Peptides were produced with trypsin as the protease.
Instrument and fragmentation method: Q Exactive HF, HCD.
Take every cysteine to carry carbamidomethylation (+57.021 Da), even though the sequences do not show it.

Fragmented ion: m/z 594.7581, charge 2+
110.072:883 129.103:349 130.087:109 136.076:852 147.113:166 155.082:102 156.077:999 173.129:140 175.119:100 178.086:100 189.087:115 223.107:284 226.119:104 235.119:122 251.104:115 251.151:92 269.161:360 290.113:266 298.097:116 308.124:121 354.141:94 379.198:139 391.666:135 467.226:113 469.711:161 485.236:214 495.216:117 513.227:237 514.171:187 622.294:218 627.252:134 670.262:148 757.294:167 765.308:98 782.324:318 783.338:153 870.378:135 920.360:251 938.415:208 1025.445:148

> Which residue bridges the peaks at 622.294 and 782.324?
The spacing comes out at 160.030. That corresponds to cysteine (C) with carbamidomethylation, residue mass 160.031.

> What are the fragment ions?
* 156.08 = y1 +H
* 269.16 = y2 +L
* 485.24 = y4 +TD
* 622.29 = y5 +H
* 782.32 = y6 +C
* 391.67 = y6++
* 938.42 = y8 +GV
* 469.71 = y8++
* 1025.45 = y9 +S
* 513.23 = y9++
* 251.10 = b2 +YS
* 308.12 = b3 +G
* 920.36 = b8
* 251.15 = y2-H2O
* 467.23 = y4-H2O
* 290.11 = b3-H2O
* 223.11 = a2
* 298.10 = CH internal
* 354.14 = HTD internal
* 514.17 = CHTD internal
* 110.07 = H immonium
* 136.08 = Y immonium

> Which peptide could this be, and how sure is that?
YSGVCHTDLH
Reliability: 99%